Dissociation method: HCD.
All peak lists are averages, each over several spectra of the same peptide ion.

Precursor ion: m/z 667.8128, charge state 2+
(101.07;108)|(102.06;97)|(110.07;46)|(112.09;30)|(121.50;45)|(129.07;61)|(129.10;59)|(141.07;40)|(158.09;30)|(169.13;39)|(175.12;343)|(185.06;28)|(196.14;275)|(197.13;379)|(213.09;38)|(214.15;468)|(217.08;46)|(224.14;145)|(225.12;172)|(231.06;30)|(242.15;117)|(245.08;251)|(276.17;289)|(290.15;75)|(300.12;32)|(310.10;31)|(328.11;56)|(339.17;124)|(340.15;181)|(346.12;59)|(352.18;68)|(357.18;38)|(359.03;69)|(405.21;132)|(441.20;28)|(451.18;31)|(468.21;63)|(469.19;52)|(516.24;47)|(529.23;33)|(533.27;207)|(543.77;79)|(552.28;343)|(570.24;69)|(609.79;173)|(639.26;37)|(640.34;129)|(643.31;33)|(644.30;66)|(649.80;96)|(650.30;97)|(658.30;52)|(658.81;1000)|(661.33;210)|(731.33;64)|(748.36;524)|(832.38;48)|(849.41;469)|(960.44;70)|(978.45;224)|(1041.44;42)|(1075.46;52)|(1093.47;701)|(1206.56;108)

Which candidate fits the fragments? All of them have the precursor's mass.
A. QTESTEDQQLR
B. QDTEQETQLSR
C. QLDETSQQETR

C = QLDETSQQETR.

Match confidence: confident
Explained peaks: 175.12 [y1], 276.17 [y2], 405.21 [y3], 533.27 [y4], 661.33 [y5], 748.36 [y6], 849.41 [y7], 978.45 [y8], 1093.47 [y9], 1206.56 [y10], 242.15 [b2], 357.18 [b3], 158.09 [y1-NH3], 516.24 [y4-NH3], 643.31 [y5-H2O], 644.30 [y5-NH3], 731.33 [y6-NH3], 832.38 [y7-NH3], 960.44 [y8-H2O], 1075.46 [y9-H2O], 224.14 [b2-H2O], 225.12 [b2-NH3], 339.17 [b3-H2O], 340.15 [b3-NH3], 468.21 [b4-H2O], 469.19 [b4-NH3], 570.24 [b5-NH3], 1041.44 [b9-H2O], 101.07 [a1], 214.15 [a2], 658.81 [precursor-H2O^2], 217.08 [DE-CO internal], 245.08 [DE internal], 328.11 [DET-H2O internal], 346.12 [DET internal], 102.06 [E immonium], 112.09 [R-NH3 immonium]